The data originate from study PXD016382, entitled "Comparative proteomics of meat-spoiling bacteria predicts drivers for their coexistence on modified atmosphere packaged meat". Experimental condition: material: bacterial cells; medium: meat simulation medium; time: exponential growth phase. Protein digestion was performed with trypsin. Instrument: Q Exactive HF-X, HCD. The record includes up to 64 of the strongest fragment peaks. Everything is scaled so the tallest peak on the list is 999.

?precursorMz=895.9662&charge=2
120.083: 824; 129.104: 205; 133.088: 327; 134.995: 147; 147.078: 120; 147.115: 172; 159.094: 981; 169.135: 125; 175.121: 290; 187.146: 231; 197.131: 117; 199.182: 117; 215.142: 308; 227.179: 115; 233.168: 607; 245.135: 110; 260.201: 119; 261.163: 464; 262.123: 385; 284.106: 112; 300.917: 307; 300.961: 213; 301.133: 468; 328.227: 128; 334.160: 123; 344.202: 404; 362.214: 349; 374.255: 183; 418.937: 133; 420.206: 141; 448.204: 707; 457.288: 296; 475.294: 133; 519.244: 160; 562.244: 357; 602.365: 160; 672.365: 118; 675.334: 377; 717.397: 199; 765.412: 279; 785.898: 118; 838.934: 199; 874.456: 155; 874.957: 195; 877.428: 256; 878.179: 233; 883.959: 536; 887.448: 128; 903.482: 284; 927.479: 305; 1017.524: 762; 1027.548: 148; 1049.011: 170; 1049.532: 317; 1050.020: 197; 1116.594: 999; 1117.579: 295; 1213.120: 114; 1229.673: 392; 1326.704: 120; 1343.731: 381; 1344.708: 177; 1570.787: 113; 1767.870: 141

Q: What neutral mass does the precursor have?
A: 1789.918 Da, calculated as (m/z − 1.00728) × 2.

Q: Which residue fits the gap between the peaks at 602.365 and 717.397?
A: The match is aspartate (D): gap 115.032, residue mass 115.027.

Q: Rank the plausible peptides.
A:
1. [+43.0058]-AFWNIVNWDEVAKR (probable, 90%)

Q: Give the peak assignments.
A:
120.083  imm(F)
159.094  imm(W)
175.121  y1
262.123  b2
301.133  int. WN
334.160  int. FW
374.255  y3
420.206  a3
448.204  b3
562.244  b4
602.365  y5
672.365  y11++
675.334  b5
717.397  y6
765.412  y12++
838.934  y13++
887.448  precursor-NH3++
903.482  y7
1017.524  y8
1116.594  y9
1229.673  y10
1326.704  y11-NH3
1343.731  y11

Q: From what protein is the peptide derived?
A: Superoxide dismutase (CKN69_12315, A0A2R8A1D1, Carnobacterium divergens), residues 184 to 197 (shared; other genes: 1).

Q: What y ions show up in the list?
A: y1, y3, y5, y6, y7, y8, y9, y10, y11, y12 and y13.